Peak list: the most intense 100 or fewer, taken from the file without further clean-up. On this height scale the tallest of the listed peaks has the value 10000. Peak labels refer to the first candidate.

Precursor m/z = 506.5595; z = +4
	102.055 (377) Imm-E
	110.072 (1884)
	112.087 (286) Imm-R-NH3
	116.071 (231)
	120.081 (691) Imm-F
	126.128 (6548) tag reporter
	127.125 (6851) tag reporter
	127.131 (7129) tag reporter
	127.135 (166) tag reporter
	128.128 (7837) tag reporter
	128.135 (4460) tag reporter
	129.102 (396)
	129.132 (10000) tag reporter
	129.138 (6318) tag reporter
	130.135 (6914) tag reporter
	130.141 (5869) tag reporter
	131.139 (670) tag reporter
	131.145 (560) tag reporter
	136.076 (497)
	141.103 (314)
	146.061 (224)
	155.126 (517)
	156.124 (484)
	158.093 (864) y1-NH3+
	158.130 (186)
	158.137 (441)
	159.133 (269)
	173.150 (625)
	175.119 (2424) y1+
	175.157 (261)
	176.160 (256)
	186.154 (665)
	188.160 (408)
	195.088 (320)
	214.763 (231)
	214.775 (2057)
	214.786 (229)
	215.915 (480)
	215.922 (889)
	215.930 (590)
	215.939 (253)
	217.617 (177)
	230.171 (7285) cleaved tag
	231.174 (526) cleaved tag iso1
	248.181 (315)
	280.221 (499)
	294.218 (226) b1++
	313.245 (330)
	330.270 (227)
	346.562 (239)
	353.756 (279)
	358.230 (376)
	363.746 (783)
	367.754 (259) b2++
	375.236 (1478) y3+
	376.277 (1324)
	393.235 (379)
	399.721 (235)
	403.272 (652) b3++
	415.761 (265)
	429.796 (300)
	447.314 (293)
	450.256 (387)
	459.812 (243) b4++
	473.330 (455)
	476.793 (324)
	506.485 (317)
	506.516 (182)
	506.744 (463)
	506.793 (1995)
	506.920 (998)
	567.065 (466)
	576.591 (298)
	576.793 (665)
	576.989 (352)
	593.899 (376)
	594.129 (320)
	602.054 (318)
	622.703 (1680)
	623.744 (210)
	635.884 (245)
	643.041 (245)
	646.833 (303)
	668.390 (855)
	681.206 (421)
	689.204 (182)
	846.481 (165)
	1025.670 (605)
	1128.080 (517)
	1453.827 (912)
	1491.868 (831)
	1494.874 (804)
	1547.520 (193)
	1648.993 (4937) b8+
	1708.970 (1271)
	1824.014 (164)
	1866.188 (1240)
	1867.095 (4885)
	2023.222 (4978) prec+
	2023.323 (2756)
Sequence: (tmt)-K(tmt)FALK(tmt)EEDISR
How sure: 98%
Calculated mass: 2022.2082 Da | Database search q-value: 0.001 | Protein match: Mitochondrial fission regulator 1-like (MTFR1L, Q9H019) | Residues: 279-289 | Species: Homo sapiens | Observed mass: 2022.209 Da | Residues whose order the peaks leave open: K5-D8, I9-S10

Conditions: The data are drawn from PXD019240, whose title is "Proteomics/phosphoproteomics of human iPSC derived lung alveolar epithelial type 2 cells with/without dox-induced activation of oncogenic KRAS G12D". The analysed material came from Homo sapiens. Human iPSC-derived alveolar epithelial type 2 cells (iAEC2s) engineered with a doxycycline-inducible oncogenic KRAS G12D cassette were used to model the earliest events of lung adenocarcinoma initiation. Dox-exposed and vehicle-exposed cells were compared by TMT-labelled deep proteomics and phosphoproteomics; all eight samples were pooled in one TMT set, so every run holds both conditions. Sample conditions: strain: iPSC line with NKX2-1 GFP and SFTPC tdTomato reporters; material: iPSC-derived alveolar epithelial type 2 cells; genotype: doxycycline-inducible KRAS G12D in AAVS1; extract: whole proteome; tmt mix: doxycycline vs vehicle. For digestion, trypsin was used. Source instrument: Q Exactive HF-X. Fragment peaks have been charge-reduced to 1+ wherever their charge could be determined.